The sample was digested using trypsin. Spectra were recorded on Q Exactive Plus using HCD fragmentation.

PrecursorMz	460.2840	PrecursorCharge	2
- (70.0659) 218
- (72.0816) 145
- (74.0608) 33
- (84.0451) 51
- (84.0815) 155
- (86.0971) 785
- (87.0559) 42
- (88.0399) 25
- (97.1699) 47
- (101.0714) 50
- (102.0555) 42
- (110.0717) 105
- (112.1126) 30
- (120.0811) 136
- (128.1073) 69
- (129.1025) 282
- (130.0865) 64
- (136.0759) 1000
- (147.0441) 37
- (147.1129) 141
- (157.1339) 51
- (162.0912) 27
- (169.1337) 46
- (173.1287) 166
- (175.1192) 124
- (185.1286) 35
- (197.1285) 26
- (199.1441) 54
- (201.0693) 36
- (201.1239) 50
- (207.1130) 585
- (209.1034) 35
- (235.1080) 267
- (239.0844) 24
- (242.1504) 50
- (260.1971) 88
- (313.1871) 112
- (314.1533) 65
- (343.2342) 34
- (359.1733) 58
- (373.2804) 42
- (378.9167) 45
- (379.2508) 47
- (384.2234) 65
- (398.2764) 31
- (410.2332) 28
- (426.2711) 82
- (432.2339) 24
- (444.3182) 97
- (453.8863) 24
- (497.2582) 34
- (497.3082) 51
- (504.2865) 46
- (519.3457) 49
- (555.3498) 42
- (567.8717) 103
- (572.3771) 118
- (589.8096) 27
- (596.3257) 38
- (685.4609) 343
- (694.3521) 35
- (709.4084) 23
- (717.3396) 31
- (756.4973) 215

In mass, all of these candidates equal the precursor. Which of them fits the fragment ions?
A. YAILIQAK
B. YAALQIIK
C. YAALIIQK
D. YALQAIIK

D
The number of matched b and y ions is 6 for A, 7 for B, 5 for C and 9 for D.

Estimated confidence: 99%
Peaks accounted for: 84.0451 = imm(Q-NH3), 84.0815 = imm(K-NH3), 86.0971 = imm(L/I), 101.0714 = imm(Q), 129.1025 = y1-H2O+, 130.0865 = y1-NH3+, 136.0759 = imm(Y), 147.1129 = y1+, 157.1339 = internal AL-CO, 185.1286 = internal AL, 207.1130 = a2+, 235.1080 = b2+, 242.1504 = internal LQ, 260.1971 = y2+, 313.1871 = internal ALQ, 343.2342 = y6++, 373.2804 = y3+, 384.2234 = internal ALQA, 426.2711 = internal LQAI, 444.3182 = y4+, 555.3498 = y5-NH3+, 572.3771 = y5+, 685.4609 = y6+, 756.4973 = y7+